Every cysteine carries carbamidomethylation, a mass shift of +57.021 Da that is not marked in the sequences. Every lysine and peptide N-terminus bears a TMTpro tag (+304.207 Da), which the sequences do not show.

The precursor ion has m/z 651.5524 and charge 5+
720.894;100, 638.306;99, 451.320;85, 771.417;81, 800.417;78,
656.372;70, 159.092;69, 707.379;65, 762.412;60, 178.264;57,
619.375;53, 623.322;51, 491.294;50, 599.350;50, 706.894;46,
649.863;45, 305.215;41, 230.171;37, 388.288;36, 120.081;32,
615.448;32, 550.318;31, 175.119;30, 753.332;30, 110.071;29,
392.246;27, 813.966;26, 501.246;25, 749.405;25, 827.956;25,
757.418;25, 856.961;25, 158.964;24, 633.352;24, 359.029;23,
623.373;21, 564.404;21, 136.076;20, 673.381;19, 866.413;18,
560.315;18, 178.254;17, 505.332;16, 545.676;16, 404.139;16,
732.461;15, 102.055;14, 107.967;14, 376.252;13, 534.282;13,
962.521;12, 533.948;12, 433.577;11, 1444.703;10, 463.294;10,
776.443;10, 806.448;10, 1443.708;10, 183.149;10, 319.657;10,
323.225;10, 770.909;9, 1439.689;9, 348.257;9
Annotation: {"y_1": 175.119, "y_3": 501.246, "y_4": 638.306, "y_4^2": 319.657, "y_5": 753.332, "y_6": 866.413, "y_7^2": 649.863, "y_7^3": 433.577, "y_8^2": 707.379, "y_9^2": 800.417, "y_9^3": 533.948, "y_10^2": 856.961, "b_1": 392.246, "b_2": 505.332, "b_3": 619.375, "b_4": 732.461, "b_8^2": 599.350, "b_9^2": 656.372, "b_10^2": 720.894, "b_11^2": 771.417, "b_12^2": 827.956, "b_11-H2O^2": 762.412, "immonium E": 102.055, "immonium H": 110.071, "immonium Y": 136.076, "immonium W": 159.092, "whole tag": 305.215, "y_9^3 iso1": 534.282}
Putative peptide: SINLPRPDNETLWDKLDHYYR
Confidence: confident, 99%
Modifications: only the fixed ones
Formula: C135[13C]14H227N35[15N]4O42
Monoisotopic mass: 3252.7177 Da
Cleavages seen: 16 of 20
Protein: Phosphorylase b kinase regulatory subunit beta (Phkb, Q7TSH2)
Protein's organism: Mus musculus
Neutral mass: 3252.726 Da

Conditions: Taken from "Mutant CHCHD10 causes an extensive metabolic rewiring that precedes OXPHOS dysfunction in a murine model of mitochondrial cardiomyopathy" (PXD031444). Source organism: Mus musculus. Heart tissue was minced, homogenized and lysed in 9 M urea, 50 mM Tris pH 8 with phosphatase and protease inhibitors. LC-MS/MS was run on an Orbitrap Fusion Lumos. Sample details: material: heart. Protease: trypsin. The spectra come from Orbitrap Fusion Lumos, and fragmentation was by HCD.